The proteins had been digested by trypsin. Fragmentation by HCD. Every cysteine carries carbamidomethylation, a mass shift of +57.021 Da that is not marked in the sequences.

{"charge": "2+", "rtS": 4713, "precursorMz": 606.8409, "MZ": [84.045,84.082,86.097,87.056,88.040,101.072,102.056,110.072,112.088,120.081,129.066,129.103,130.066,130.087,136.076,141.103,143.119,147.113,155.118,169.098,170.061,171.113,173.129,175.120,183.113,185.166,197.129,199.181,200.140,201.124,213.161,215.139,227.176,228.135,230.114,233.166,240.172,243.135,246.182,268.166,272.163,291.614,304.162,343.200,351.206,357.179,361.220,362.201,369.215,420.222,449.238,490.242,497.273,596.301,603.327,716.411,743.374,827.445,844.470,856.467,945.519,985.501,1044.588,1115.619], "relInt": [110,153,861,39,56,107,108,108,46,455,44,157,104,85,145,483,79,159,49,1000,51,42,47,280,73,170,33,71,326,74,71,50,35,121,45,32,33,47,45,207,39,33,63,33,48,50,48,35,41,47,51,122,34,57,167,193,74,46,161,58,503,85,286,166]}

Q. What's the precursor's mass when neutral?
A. Subtract 1.00728 from the m/z and multiply the result by 2: 1211.667 Da.

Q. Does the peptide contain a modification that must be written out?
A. Modifications to report: none.

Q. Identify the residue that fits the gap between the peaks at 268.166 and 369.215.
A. The step is 101.049; threonine (T) has residue mass 101.048 and matches it.

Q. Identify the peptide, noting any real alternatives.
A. PAVTQLLWER (very strong)

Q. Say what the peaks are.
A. 84.045: immonium E-H2O, 86.097: immonium L/I, 101.072: immonium Q, 102.056: immonium E, 112.088: immonium R-NH3, 141.103: a2, 143.119: int AV-CO, 169.098: b2, 171.113: int AV, 173.129: int VT-CO, 175.120: y1, 183.113: int VT-H2O, 199.181: int LL-CO, 201.124: int VT, 227.176: int LL, 230.114: int TQ, 240.172: a3, 268.166: b3, 272.163: int AVT, 304.162: y2, 343.200: int TQL, 351.206: b4-H2O, 369.215: b4, 490.242: y3, 497.273: b5, 603.327: y4, 716.411: y5, 827.445: y6-NH3, 844.470: y6, 945.519: y7, 1044.588: y8, 1115.619: y9

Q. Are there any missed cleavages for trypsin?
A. Missed sites: 0.

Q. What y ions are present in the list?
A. y1, y2, y3, y4, y5, y6, y7, y8 and y9.

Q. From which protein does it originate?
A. Condensin complex subunit 1 (NCAPD2, Q15021), residues 750 to 759.